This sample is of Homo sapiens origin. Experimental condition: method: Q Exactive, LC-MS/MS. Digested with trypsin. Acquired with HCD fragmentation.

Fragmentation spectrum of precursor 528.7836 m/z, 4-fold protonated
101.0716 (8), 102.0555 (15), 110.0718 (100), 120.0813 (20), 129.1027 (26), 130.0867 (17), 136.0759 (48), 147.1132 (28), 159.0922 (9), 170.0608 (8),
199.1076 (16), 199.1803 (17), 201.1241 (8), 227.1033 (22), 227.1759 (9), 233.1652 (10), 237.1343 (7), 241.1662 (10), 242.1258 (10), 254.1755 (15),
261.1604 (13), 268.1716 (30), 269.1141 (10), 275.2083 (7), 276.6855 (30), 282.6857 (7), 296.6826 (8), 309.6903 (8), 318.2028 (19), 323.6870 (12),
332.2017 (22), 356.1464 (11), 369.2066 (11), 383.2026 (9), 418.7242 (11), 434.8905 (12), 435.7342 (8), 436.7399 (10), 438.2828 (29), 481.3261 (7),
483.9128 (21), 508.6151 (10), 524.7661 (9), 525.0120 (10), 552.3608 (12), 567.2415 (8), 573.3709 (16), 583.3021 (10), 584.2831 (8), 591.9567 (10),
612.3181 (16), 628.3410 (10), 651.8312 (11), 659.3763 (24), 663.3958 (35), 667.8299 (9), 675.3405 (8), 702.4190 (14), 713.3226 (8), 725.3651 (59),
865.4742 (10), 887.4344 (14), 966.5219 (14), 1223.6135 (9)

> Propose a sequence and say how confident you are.
APRLPQPEEGATYEGIQKK (85%) or APRIPQPEEGATYEGIQKK (15%)

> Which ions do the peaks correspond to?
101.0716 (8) imm(Q), 102.0555 (15) imm(E), 110.0718 (100) unassigned, 120.0813 (20) unassigned, 129.1027 (26) y1-H2O+, 130.0867 (17) y1-NH3+, 136.0759 (48) imm(Y), 147.1132 (28) y1+, 159.0922 (9) unassigned, 170.0608 (8) unassigned,
199.1076 (16) unassigned, 199.1803 (17) unassigned, 201.1241 (8) unassigned, 227.1033 (22) unassigned, 227.1759 (9) unassigned, 233.1652 (10) unassigned, 237.1343 (7) unassigned, 241.1662 (10) unassigned, 242.1258 (10) unassigned, 254.1755 (15) unassigned,
261.1604 (13) unassigned, 268.1716 (30) b5++, 269.1141 (10) unassigned, 275.2083 (7) y2+, 276.6855 (30) unassigned, 282.6857 (7) unassigned, 296.6826 (8) unassigned, 309.6903 (8) unassigned, 318.2028 (19) unassigned, 323.6870 (12) b6-NH3++,
332.2017 (22) b6++, 356.1464 (11) internal PEE, 369.2066 (11) unassigned, 383.2026 (9) unassigned, 418.7242 (11) unassigned, 434.8905 (12) unassigned, 435.7342 (8) unassigned, 436.7399 (10) b8-NH3++, 438.2828 (29) b4+, 481.3261 (7) unassigned,
483.9128 (21) y13+++, 508.6151 (10) unassigned, 524.7661 (9) unassigned, 525.0120 (10) unassigned, 552.3608 (12) unassigned, 567.2415 (8) unassigned, 573.3709 (16) y5+, 583.3021 (10) unassigned, 584.2831 (8) unassigned, 591.9567 (10) unassigned,
612.3181 (16) y11++, 628.3410 (10) unassigned, 651.8312 (11) unassigned, 659.3763 (24) unassigned, 663.3958 (35) b6+, 667.8299 (9) y12-H2O++, 675.3405 (8) unassigned, 702.4190 (14) y6+, 713.3226 (8) unassigned, 725.3651 (59) y13++,
865.4742 (10) y7+, 887.4344 (14) unassigned, 966.5219 (14) y8+, 1223.6135 (9) unassigned